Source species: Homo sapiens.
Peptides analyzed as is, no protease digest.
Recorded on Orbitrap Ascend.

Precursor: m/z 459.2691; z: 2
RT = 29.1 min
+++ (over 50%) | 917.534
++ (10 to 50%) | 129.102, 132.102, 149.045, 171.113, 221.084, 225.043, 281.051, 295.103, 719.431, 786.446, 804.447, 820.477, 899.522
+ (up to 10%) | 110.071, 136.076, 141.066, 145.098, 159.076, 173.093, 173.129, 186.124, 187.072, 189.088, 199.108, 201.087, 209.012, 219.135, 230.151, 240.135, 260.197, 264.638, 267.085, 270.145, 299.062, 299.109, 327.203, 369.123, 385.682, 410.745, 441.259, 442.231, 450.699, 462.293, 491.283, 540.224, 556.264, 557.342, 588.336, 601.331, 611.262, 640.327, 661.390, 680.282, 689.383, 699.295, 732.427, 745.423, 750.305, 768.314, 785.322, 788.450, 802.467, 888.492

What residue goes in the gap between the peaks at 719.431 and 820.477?
For a gap of 101.046, the match is threonine (T), with residue mass 101.048.

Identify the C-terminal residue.
Residue: leucine or isoleucine (L/I).

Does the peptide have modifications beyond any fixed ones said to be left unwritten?
Nope.

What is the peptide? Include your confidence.
PTKETTKL (prob. 99%)

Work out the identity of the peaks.
  132.10 y_1+
  260.20 y_2+
  462.29 y_4+
  719.43 y_6+
  820.48 y_7+
  410.75 y_7++
  199.11 b_2+
  327.20 b_3+
  802.47 y_7-H2O+
  270.15 b_5-H2O++
  640.33 b_6-H2O+
  171.11 a_2+
  917.53 p+

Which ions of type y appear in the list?
y1, y2, y4, y6 and y7.

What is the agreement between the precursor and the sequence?
theoretical_mz=459.2687; error=+0.8 ppm.

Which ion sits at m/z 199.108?
Ion: b_2+. m/z: 199.108. Corresponds to the first 2 residues (PT), charge 1+.

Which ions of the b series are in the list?
b2 and b3.